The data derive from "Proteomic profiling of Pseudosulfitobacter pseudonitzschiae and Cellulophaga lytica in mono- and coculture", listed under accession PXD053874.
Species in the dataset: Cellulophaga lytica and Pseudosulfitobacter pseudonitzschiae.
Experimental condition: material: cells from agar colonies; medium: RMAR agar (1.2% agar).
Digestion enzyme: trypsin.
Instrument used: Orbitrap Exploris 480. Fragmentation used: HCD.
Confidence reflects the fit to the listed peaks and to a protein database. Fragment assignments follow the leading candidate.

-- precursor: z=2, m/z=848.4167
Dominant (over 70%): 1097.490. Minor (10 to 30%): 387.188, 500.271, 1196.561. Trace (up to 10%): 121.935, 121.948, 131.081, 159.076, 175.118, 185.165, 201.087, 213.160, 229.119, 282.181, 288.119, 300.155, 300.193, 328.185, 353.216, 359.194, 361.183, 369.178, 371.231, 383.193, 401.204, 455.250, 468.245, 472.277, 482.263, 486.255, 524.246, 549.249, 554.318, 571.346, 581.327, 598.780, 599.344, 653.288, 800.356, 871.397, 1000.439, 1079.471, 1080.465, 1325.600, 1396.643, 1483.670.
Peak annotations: 175.118 y1+; 361.183 y3+; 524.246 y4+; 653.288 y5+; 800.356 y6+; 871.397 y7+; 1000.439 y8+; 1097.490 y9+; 549.249 y9++; 1196.561 y10+; 598.780 y10++; 1325.600 y11+; 1396.643 y12+; 1483.670 y13+; 213.160 b2+; 300.193 b3+; 371.231 b4+; 500.271 b5+; 599.344 b6+; 1079.471 y9-H2O+; 1080.465 y9-NH3+; 282.181 b3-H2O+; 353.216 b4-H2O+; 482.263 b5-H2O+; 581.327 b6-H2O+; 185.165 a2+; 472.277 a5+; 571.346 a6+; 131.081 internal SA-CO; 159.076 internal SA; 201.087 internal AE; 229.119 internal EV; 288.119 internal SAE; 300.155 internal AEV; 387.188 internal SAEV; 401.204 internal LSAE
Putative IDs:
#1 VLSAEVPEAFEYGER (prob. 0.99)
Modifications: none; Calculated mass: 1694.8152 Da; Precursor error: +2.2 ppm; Bond coverage: 12 of 14; Protein: Lipoprotein (Celly_1418, F0RHY1); Residues: 37-51; Organism: Cellulophaga lytica; Observed mass: 1694.819 Da; Order not fixed by the main ion series: V1-L2, G13-E14